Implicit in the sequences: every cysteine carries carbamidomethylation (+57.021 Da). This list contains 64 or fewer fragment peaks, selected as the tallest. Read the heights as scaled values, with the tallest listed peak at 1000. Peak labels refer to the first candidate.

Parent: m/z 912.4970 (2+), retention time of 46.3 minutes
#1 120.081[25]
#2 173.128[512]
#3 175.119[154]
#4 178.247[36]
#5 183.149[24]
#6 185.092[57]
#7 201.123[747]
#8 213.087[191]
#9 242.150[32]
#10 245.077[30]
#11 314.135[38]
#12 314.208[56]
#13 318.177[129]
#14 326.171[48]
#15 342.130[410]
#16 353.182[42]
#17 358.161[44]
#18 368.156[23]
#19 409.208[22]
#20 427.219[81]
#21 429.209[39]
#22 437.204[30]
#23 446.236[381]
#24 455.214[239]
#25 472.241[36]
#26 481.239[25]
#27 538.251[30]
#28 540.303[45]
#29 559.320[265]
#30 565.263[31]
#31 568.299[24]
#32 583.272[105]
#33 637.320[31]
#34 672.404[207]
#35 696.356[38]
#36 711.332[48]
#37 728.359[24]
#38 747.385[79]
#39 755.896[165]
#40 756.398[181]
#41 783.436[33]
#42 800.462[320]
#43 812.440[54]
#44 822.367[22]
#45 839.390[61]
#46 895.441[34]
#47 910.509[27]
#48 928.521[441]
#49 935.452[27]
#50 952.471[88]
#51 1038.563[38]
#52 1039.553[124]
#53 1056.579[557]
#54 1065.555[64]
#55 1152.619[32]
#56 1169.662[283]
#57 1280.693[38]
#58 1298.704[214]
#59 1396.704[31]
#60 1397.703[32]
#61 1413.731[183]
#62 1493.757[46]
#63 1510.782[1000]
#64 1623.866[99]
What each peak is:
175.119 y1 +R
318.177 y2 +E[Methyl]
446.236 y3 +Q
559.320 y4 +I
672.404 y5 +L
800.462 y6 +Q
928.521 y7 +Q
1056.579 y8 +Q
1169.662 y9 +L
1298.704 y10 +E
1413.731 y11 +D
1510.782 y12 +P
755.896 y12++
1623.866 y13 +L
812.440 y13++
201.123 b2 +TV
314.208 b3 +L
429.209 y3-NH3
783.436 y6-NH3
910.509 y7-H2O
1038.563 y8-H2O
1039.553 y8-NH3
1280.693 y10-H2O
1396.704 y11-NH3
1493.757 y12-NH3
747.385 y12-NH3++
637.320 b6-H2O
173.128 a2
185.092 PD-CO internal
213.087 PD internal
242.150 LQ internal
245.077 DE internal
326.171 LPD internal
342.130 PDE internal
358.161 DEL internal
455.214 LPDE internal
583.272 PDELQ internal
711.332 PDELQQ internal
756.398 y12++ 13C
1397.703 y11-NH3 13C
Rank 1: TVLPDELQQQLIQE[Methyl]R
ID confidence: 0.90
Modifications: methylation on E14
Elemental formula: C79H134N22O27
Mass error: +0.3 ppm
Bonds covered: 13 of 14
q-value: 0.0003

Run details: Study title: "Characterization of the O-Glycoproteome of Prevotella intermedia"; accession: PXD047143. Taxon: Prevotella intermedia ATCC 25611 = DSM 20706. Experimental condition: strain: ATCC 25611. Peptides were generated by digestion with trypsin. The peptides were measured on Orbitrap Fusion Lumos.